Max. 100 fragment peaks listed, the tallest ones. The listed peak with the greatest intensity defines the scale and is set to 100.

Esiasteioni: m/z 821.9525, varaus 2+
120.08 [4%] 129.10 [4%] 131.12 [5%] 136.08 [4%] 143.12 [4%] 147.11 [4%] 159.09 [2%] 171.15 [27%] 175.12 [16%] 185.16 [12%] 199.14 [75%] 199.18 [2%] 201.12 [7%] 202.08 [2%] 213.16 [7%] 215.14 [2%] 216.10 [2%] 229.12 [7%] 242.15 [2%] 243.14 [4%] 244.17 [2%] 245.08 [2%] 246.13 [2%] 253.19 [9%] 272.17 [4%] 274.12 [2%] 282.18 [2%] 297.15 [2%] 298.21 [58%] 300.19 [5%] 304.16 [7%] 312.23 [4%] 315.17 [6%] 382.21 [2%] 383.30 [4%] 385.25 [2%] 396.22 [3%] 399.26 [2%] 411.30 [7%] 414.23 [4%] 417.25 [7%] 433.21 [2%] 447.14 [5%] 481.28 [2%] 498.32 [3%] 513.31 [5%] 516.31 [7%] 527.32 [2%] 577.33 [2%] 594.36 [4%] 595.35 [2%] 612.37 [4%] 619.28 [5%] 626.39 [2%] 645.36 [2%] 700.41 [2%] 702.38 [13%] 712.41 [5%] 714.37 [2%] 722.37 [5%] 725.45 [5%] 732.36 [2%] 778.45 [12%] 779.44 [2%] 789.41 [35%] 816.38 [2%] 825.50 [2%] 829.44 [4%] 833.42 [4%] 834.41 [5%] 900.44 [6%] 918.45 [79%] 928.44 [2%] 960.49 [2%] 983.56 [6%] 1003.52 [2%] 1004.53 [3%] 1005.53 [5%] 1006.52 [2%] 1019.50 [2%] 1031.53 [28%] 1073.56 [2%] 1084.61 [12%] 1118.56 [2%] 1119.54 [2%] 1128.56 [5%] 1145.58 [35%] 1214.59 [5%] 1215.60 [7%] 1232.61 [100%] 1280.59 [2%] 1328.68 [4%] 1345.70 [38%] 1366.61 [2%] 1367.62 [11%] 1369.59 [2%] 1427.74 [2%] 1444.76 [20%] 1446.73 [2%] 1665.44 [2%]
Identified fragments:
171.15	a2
175.12	y1
185.16	int(VI-CO)
199.14	b2
201.12	int(IS)
202.08	int(SN)
213.16	int(VI)
215.14	int(IE-CO)
229.12	int(EV)
243.14	int(IE)
282.18	int(VIS-H2O)
297.15	int(ISN-H2O)
298.21	b3
300.19	int(VIS)
304.16	y2
312.23	int(VVI)
315.17	int(ISN)
383.30	a4
399.26	int(VVIS)
411.30	b4
414.23	int(VISN)
417.25	y3
516.31	y4
594.36	b6-H2O
595.35	b6-NH3
612.37	b6
645.36	y5
702.38	y6
714.37	y13-NH3++
725.45	b7
789.41	y7
900.44	y8-H2O
918.45	y8
1031.53	y9
1128.56	y10-NH3
1145.58	y10
1214.59	y11-H2O
1215.60	y11-H2O isotope
1232.61	y11
1328.68	y12-NH3
1345.70	y12
1427.74	y13-NH3
1444.76	y13
Best hit: VVVISNIESGEVLER (prob. 99%)
Mods: none
Theoretical neutral mass: 1641.8938 Da
Bond coverage: 13 of 14
Protein: Mitotic spindle assembly checkpoint protein MAD2A (MAD2L1, Q13257)
Location: 85-99
Protein's organism: Homo sapiens
Neutral mass: 1641.890 Da
Stretches of unproven order: none

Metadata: Sample organism: Homo sapiens. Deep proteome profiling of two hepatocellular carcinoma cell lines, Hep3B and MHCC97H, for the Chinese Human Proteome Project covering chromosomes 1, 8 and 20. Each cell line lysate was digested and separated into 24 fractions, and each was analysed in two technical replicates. Fragmentation | HCD.